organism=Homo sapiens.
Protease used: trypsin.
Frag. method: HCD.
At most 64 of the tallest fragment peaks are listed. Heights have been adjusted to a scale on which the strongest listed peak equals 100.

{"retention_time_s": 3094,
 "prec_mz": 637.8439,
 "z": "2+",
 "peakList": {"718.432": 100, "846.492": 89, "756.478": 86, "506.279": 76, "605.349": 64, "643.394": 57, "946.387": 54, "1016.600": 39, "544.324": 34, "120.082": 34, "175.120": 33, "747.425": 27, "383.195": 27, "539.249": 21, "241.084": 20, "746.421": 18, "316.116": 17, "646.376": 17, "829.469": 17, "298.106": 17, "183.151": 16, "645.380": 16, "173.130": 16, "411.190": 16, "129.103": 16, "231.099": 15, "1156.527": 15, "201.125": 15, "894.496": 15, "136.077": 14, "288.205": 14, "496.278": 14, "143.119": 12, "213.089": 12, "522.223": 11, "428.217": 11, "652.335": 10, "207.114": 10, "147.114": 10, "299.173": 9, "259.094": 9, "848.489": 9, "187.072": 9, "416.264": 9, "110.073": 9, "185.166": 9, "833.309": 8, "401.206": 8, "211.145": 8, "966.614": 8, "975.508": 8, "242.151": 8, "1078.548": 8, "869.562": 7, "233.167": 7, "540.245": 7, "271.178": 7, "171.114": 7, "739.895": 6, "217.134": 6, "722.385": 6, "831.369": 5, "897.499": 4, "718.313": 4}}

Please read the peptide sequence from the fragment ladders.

For the precursor at m/z 637.8439 in charge state 2+, the neutral mass is 1273.673 Da.

Take water plus a proton (19.018) as the start and read the y series from the C-terminus:
y1 175.120: +156.102 = R
y2 288.205: +113.085 = L/I
y4 506.279: +218.074 = maybe A + M(+15.99), or M + S; order not shown
y5 605.349: +99.070 = V
y6 718.432: +113.083 = L/I
y7 846.492: +128.060 = Q
y9 1016.600: +170.108 = maybe A + V, or G + L/I; order not shown
Remainder from the last y ion to MH+: 258.08 = a mass that would fit E + E

b ladder, read from the N-terminal end, beginning with a proton (1.007):
b2 259.094: +258.087 = a mass that would fit E + E
b3 316.116: +57.022 = G

Across the two ladders, b 316.116 to the complement of y 846.492: 113.08 = L/I

Combined: {258.087}GLQLV{218.074}LR. These steps give only the mass of each gap. Mass does not tell L from I, so L stands for either.

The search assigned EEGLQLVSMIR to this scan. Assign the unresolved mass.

EE weighs 258.085, for the gap of 258.087.
SM weighs 218.073, for the gap of 218.074.
The peptide's calculated mass is 1273.670 Da.

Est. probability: 99%
Peak identities:
y(1)	175.12
y(2)	288.21
y(4)	506.28
y(5)	605.35
y(6)	718.43
y(7)	846.49
y(9)	1016.60
b(2)	259.09
b(3)	316.12
y(2)-NH3	271.18
y(7)-NH3	829.47
b(2)-H2O	241.08
b(3)-H2O	298.11
b(4)-H2O	411.19
b(5)-H2O	539.25
b(6)-H2O	652.34
a(2)	231.10
internal-GL-CO	143.12
internal-GL	171.11
internal-EG	187.07
internal-LQ	242.15
internal-GLQ	299.17
internal-EGLQ	428.22